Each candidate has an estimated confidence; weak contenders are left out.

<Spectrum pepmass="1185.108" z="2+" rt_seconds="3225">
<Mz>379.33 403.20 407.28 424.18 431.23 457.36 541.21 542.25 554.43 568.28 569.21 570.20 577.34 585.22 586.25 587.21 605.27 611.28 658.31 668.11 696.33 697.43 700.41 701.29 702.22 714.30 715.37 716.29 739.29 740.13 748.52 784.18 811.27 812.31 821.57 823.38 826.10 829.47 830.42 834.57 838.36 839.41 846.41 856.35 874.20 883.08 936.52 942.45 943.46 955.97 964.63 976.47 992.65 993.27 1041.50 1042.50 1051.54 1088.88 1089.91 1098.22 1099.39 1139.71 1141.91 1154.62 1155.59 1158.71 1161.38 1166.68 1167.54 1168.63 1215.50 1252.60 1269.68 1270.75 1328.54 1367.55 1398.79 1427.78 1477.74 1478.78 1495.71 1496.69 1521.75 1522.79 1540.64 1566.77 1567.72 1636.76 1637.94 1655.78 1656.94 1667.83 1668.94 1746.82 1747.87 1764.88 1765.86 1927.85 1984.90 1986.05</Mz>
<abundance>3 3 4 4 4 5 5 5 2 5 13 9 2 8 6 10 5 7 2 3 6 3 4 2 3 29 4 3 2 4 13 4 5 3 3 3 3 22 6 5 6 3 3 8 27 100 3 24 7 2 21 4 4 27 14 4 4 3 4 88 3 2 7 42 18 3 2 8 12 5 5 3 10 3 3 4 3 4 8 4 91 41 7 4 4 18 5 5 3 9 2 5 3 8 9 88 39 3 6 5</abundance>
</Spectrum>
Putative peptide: SSPLGYPTAPEDLVIDEQGRPK (prob. 0.99)
Calculated mass: 2368.1911 Da; Backbone bonds with an ion: 16 of 21; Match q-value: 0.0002; Observed mass: 2368.201 Da; Order not fixed by the main ion series: P3-L4, G19-K22
Peak assignments: b5-H2O 424.18, y4 457.36, y5-NH3 568.28, a6 577.34, y5 585.22, b6-H2O 587.21, b6 605.27, y6-H2O 696.33, y6-H2O isotope 697.43, b7 702.22, y6 714.30, y6 isotope 715.37, y13(2+) 748.52, y7-H2O 811.27, y7 829.47, y7 isotope 830.42, a9 846.41, b9-H2O 856.35, y16-H2O(2+) or b9 874.20, y16(2+) 883.08, y8 942.45, y17(2+) 964.63, y18(2+) 993.27, y9 1041.50, y9 isotope 1042.50, y20(2+) 1098.22, y10 1154.62, y10 isotope 1155.59, b12 1215.50, y11-NH3 1252.60, y11 1269.68, y11 isotope 1270.75, b13 1328.54, y12 1398.79, b14 1427.78, y13-H2O 1477.74, y13 1495.71, y13 isotope 1496.69, b15 1540.64, y14 1566.77, y14 isotope 1567.72, b16 1655.78, b16 isotope 1656.94, y15 1667.83, y15 isotope 1668.94, y16-H2O 1746.82, y16-NH3 1747.87, y16 1764.88, y16 isotope 1765.86, y17 1927.85, y18 1984.90, y18 isotope 1986.05

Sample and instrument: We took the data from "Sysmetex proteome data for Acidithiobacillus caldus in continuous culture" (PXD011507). Taxon: Acidithiobacillus caldus. Reference proteome of the acidophilic sulfur-oxidising bacterium Acidithiobacillus caldus grown axenically in continuous culture, part of a biomining project studying planktonic and biofilm cells of single and mixed acidophile cultures on chalcopyrite. The sample: strain: DSM 8584; genome: GCF_000175575.2; setting: axenic continuous culture, 38 °C; medium: Mackintosh basal salt medium with 5 mM potassium tetrathionate, pH 2.0. Digest: trypsin. Which instrument and fragmentation? LTQ Orbitrap Elite and CID. MS2 resolution: low (0.5 m/z tolerance).